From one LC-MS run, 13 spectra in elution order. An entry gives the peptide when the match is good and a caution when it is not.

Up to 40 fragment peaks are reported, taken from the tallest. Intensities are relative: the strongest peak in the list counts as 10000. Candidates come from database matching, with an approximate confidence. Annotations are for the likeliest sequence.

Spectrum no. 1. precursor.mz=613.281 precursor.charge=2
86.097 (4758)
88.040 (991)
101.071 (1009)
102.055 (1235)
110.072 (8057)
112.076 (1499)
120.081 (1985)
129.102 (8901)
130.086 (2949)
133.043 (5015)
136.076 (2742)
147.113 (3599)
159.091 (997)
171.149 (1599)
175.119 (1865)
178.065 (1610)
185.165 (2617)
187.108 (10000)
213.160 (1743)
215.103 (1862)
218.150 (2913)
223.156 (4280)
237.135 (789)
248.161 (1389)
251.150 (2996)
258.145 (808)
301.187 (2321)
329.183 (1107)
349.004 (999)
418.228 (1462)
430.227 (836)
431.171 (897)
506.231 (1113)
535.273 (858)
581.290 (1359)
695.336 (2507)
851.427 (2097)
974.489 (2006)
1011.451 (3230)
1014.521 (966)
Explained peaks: y1 at 147.113, y2 at 218.150, y4 at 418.228, y5 at 581.290, y6 at 695.336, y7 at 851.427, y8 at 1011.451, y8++ at 506.231, b2 at 215.103, y1-H2O at 129.102, y1-NH3 at 130.086, y3-H2O at 329.183, a1 at 88.040, a2 at 187.108, internal C(+57.02)K(+27.99)N at 431.171, immonium E at 102.055, immonium C(cam) at 133.043, immonium Y at 136.076
ID: DVC(+57.02)K(+27.99)NYAEAK (probable)
Mods: carbamidomethylation on C3 and formylation on K4 | Formula: C51H80N14O19S | Monoisotopic mass: 1224.5445 Da | Bond coverage: 7 of 9 | Protein's organism: Homo sapiens | Measured neutral mass: 1224.547 Da

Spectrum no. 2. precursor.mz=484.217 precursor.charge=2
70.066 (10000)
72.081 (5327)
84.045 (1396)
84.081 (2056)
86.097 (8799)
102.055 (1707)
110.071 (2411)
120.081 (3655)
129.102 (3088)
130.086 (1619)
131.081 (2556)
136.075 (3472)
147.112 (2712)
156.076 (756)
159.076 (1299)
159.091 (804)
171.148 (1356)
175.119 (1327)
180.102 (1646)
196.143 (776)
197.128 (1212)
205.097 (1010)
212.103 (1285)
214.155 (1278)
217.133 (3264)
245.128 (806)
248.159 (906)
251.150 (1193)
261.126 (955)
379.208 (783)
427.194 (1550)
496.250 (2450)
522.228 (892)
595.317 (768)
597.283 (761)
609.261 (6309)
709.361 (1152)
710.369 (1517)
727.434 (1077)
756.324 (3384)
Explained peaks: y1 at 175.119, y4 at 522.228, y5 at 609.261, y6 at 756.324, y7++ at 427.194, b3 at 212.103, immonium P at 70.066, immonium F at 120.081, immonium Y at 136.075
ID: GGPFSD(-18.01)SYR (favoured); or GGPFSDS(-18.01)YR (outside chance)
The site of the modification is ambiguous.
Protein's organism: Homo sapiens | Measured neutral mass: 966.419 Da

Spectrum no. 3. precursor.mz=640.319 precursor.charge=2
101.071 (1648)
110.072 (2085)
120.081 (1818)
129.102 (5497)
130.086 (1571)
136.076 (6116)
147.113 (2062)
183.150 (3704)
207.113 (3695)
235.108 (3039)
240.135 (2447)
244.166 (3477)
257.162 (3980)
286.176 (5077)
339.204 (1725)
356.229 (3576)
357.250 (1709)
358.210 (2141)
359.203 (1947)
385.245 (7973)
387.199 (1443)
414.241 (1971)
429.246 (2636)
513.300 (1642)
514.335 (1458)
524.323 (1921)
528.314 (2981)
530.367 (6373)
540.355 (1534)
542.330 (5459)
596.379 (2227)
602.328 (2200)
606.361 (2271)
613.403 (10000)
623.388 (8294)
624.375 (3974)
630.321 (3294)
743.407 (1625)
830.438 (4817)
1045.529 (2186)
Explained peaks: y3 at 387.199, y6 at 630.321, y7 at 743.407, y8 at 830.438, y10 at 1045.529, b2 at 235.108, a2 at 207.113, immonium Q at 101.071, immonium Y at 136.076
ID: YASQSISGVPS(+27.99)R (outside chance); or YASQSIS(+27.99)GVPSR (outside chance)
The site of the modification is ambiguous.
Measured neutral mass: 1278.623 Da

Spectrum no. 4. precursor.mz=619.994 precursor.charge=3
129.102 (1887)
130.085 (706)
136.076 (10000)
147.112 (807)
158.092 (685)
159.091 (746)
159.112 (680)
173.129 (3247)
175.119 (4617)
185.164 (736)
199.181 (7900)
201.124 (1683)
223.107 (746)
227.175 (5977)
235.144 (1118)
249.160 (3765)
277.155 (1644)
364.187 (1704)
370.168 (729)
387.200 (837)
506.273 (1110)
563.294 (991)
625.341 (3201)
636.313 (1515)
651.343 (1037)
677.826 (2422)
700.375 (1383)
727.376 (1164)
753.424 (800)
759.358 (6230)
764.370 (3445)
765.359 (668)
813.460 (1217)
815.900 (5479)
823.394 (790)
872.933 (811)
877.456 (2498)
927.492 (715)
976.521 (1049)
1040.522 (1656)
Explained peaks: y1 at 147.112, y9++ at 563.294, b2 at 227.175, b11++ at 651.343, y1-H2O at 129.102, y1-NH3 at 130.085, a2 at 199.181
ID: ILKC(+57.02)SEQSLIEFFNK at M+2 (outside chance)
Measured neutral mass: 1856.960 Da (M+2 peak)

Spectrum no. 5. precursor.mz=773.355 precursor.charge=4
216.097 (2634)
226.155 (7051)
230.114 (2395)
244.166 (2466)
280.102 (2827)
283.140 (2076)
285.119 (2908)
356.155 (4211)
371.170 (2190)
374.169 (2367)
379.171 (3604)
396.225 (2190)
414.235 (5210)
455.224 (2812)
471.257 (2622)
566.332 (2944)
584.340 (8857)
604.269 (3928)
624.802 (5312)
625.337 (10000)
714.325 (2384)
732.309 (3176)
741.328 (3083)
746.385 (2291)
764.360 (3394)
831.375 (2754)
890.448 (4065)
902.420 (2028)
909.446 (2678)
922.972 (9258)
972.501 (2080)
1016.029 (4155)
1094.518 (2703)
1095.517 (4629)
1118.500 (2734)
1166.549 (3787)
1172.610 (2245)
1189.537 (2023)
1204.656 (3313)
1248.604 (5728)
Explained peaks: y2 at 285.119, y5 at 604.269, y6 at 741.328, y6++ at 371.170, y11 at 1248.604, y11++ at 624.802, b5 at 471.257, b6 at 584.340, b6-H2O at 566.332, b22-H2O++ at 1166.549, internal GDKL at 414.235
ID: AVGDKLPEC(+57.02)EADDGC(+57.02)PKPPEIAHGYVEH (uncertain)
Measured neutral mass: 3089.391 Da

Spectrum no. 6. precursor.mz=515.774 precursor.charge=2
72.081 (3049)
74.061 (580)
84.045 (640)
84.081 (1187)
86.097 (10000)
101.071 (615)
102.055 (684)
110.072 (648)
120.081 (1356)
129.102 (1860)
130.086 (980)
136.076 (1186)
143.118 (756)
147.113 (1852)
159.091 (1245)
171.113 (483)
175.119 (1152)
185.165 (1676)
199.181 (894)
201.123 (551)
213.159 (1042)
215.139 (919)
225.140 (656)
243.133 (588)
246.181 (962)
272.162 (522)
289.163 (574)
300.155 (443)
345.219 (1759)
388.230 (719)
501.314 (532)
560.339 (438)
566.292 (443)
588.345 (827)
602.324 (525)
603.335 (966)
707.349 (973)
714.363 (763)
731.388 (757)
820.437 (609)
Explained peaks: y1 at 147.113, y2 at 246.181, y5 at 603.335, y6 at 731.388, b3 at 300.155, y1-H2O at 129.102, y1-NH3 at 130.086, y6-NH3 at 714.363, a1 at 102.055, a3 at 272.162, internal GL-CO at 143.118, internal GL at 171.113, immonium V at 72.081, immonium T at 74.061, immonium E-H2O at 84.045, immonium K-NH3 at 84.081, immonium L/I at 86.097, immonium Q at 101.071
ID: (+27.99)-TGLQEVEVK (uncertain); or T(+27.99)GLQEVEVK (outside chance)
The site of the modification is ambiguous.
Protein's organism: Homo sapiens | Measured neutral mass: 1029.533 Da

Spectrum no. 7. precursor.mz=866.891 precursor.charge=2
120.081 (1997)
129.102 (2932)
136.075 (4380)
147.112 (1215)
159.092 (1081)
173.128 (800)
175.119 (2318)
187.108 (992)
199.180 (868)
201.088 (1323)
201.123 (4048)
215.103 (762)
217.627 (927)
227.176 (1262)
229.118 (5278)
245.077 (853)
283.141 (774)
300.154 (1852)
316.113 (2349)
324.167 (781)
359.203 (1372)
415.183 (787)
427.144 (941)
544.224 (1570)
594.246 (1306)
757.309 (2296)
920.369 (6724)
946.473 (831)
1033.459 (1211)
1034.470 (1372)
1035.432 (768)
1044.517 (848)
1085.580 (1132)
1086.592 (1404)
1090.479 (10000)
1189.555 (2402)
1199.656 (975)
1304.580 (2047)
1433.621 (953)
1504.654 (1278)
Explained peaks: y1 at 175.119, y7 at 1033.459, y8 at 1090.479, y9 at 1189.555, y10 at 1304.580, y11 at 1433.621, y12 at 1504.654, b2 at 229.118, b3 at 300.154, b5 at 544.224, a2 at 201.123, internal DV-CO at 187.108, internal EA at 201.088, internal DV at 215.103, internal ED at 245.077, internal AED at 316.113, internal AEDV at 415.183, immonium Y at 136.075, y7 isotope at 1034.470
ID: VEAEDVGVYYC(+71.04)MQR (favoured)
Measured neutral mass: 1731.767 Da

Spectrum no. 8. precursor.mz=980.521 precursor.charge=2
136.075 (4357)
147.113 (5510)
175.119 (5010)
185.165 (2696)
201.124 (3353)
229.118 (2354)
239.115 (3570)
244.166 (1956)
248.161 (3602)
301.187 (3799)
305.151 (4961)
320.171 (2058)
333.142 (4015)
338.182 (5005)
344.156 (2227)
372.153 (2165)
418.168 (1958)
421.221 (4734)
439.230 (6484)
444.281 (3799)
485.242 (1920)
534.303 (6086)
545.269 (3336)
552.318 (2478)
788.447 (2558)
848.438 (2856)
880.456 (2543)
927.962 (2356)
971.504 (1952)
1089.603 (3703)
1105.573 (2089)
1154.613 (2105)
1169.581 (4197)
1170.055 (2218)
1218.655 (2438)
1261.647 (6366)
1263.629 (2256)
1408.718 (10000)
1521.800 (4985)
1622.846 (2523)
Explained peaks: y1 at 175.119, y7 at 848.438, y9 at 1089.603, y11 at 1261.647, y12 at 1408.718, y13 at 1521.800, y14 at 1622.846, y15++ at 880.456, b2 at 201.124, b3 at 338.182, b4 at 439.230, b5 at 552.318, b3-H2O at 320.171, b4-H2O at 421.221, b5-H2O at 534.303, parent-H2O++ at 971.504, internal T(+27.99)V at 229.118, internal HT at 239.115
ID: SLHTLFGDKLC(+57.02)T(+27.99)VATLR (uncertain); or SLHTLFGDKLC(+57.02)TVAT(+27.99)LR (uncertain)
The site of the modification is ambiguous.
Protein's organism: Homo sapiens | Measured neutral mass: 1959.027 Da

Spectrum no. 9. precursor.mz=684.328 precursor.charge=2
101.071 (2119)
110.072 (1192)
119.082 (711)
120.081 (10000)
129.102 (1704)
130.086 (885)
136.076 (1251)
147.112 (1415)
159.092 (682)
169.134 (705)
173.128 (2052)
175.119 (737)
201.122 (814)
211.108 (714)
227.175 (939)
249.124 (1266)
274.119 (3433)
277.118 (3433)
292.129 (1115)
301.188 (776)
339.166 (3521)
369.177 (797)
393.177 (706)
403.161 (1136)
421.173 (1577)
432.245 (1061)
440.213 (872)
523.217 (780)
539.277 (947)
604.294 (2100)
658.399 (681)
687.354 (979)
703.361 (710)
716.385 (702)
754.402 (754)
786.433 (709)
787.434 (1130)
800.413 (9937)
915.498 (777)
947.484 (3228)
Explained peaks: y1 at 147.112, y4 at 432.245, y6 at 604.294, y7 at 703.361, y8 at 800.413, y9 at 947.484, b3 at 292.129, b4 at 421.173, y1-H2O at 129.102, y1-NH3 at 130.086, b3-H2O at 274.119, b4-H2O at 403.161, a4 at 393.177, internal FE-CO at 249.124, internal FE at 277.118, internal PVGD at 369.177, internal PVGDA at 440.213, immonium F at 120.081
ID: GSFEFPVGDAVS(+27.99)K (probable)
Mods: formylation on S12 | Formula: C62H90N14O21 | Monoisotopic mass: 1366.6405 Da | Bond coverage: 7 of 12 | Measured neutral mass: 1366.641 Da

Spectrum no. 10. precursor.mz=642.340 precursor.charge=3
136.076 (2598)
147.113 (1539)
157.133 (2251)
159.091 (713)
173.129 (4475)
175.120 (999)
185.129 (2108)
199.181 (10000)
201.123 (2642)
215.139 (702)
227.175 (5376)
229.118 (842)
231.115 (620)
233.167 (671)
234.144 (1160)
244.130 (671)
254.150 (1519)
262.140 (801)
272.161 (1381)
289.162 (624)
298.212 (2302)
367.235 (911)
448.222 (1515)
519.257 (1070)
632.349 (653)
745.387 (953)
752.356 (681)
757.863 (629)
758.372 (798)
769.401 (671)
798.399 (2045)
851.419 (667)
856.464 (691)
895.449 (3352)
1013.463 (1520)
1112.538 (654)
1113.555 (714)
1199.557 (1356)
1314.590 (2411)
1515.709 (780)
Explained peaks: y1 at 147.113, y2 at 262.140, y3 at 448.222, y4 at 519.257, y5 at 632.349, y6 at 769.401, y8 at 1013.463, y9 at 1112.538, y10 at 1199.557, y11 at 1314.590, y13++ at 757.863, b2 at 227.175, b3 at 298.212, y2-H2O at 244.130, a2 at 199.181, internal IA-CO at 157.133, internal LS-CO at 173.129, internal IA at 185.129, internal LS at 201.123, internal ID at 229.118, internal ALS-H2O at 254.150, internal ALS at 272.161, immonium W at 159.091, y13++ isotope at 758.372
ID: LIALSIDSVEDHLAWS(+27.99)K (probable)
Mods: formylation on S16 | Formula: C87H137N21O28 | Monoisotopic mass: 1923.9942 Da | Bond coverage: 13 of 16 | Protein's organism: Homo sapiens | Measured neutral mass: 1923.998 Da

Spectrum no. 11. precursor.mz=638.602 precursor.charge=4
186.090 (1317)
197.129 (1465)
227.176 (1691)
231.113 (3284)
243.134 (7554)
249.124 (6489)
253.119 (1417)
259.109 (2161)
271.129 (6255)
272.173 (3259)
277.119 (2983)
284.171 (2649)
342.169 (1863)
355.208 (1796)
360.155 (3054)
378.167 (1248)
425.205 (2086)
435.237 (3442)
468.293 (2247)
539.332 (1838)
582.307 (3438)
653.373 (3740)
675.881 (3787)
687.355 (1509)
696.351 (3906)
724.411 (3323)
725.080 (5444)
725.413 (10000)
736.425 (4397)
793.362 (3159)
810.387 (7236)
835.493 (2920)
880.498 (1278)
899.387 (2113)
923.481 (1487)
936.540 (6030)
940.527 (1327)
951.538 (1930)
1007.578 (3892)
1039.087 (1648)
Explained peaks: y2 at 284.171, y3 at 355.208, y4 at 468.293, y5 at 539.332, y6 at 653.373, y7 at 724.411, y9 at 880.498, y10 at 951.538, y20++ at 1039.087, y21+++ at 725.413, b2 at 277.119, b3 at 378.167, b2-H2O at 259.109, b3-H2O at 360.155, a2 at 249.124
ID: EFTPPVQAAYQK(+42.01)VVAGVANALAHK (outside chance)
Measured neutral mass: 2550.379 Da

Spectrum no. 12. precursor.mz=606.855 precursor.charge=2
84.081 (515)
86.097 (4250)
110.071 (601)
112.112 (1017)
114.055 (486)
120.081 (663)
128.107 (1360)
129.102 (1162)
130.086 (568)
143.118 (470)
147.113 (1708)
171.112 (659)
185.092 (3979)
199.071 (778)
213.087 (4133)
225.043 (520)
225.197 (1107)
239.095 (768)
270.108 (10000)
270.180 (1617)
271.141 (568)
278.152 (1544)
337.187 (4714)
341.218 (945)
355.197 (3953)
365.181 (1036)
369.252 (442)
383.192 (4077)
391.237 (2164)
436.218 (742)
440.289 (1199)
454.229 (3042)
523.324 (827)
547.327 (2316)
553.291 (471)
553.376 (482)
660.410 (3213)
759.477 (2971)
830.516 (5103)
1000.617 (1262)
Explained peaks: y1 at 147.113, y2 at 278.152, y3 at 391.237, y5 at 547.327, y6 at 660.410, y7 at 759.477, y8 at 830.516, y10 at 1000.617, b2 at 213.087, b3 at 270.108, b4 at 383.192, b5 at 454.229, y1-H2O at 129.102, y1-NH3 at 130.086, b4-H2O at 365.181, b5-H2O at 436.218, a2 at 185.092, a4 at 355.197, internal GL-CO at 143.118, internal GL at 171.112, internal VIG at 270.180, internal GLAV at 341.218, internal VIGV at 369.252, immonium K-NH3 at 84.081, immonium L/I at 86.097
ID: (+26.02)-ADGLAVIGVLMK (probable)
Mods: an acetaldehyde adduct on the N-terminus | Monoisotopic mass: 1211.6948 Da | Bond coverage: 9 of 11 | Protein's organism: Homo sapiens | Measured neutral mass: 1211.695 Da

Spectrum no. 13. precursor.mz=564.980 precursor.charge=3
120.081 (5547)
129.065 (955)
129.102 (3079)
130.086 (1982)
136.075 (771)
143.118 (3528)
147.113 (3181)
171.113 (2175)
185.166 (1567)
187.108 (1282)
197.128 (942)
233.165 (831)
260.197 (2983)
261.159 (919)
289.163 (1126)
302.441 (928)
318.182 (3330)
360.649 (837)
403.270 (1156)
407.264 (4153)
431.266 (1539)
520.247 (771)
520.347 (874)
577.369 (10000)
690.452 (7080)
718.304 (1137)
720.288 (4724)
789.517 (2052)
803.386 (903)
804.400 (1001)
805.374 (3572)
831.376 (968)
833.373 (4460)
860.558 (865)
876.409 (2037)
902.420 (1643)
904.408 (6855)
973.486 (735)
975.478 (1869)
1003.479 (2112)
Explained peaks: y1 at 147.113, y2 at 260.197, y3 at 407.264, y4 at 520.347, y5 at 577.369, y6 at 690.452, y7 at 789.517, y8 at 860.558, b2 at 171.113, b7 at 720.288, b8 at 833.373, b9 at 904.408, b10 at 1003.479, y1-H2O at 129.102, y1-NH3 at 130.086, a2 at 143.118, a8 at 805.374, a9 at 876.409, a10 at 975.478, internal IF-CO at 233.165, internal IF at 261.159, internal GIF at 318.182, internal LGIF at 431.266, immonium F at 120.081
ID: AVQQPDGLAVLGIFLK and an aluminium ion in place of three protons (+23.958 Da), position not fixed by the fragments (probable)
Protein's organism: Homo sapiens | Measured neutral mass: 1691.918 Da

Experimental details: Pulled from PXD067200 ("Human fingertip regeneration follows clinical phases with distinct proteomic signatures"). The sample material stems from Homo sapiens. Recorded for this sample: material: wound fluid; clinical group: fingertip amputation wound; treatment: silicone finger cap. Protease for the digest: trypsin. Instrument = Q Exactive HF.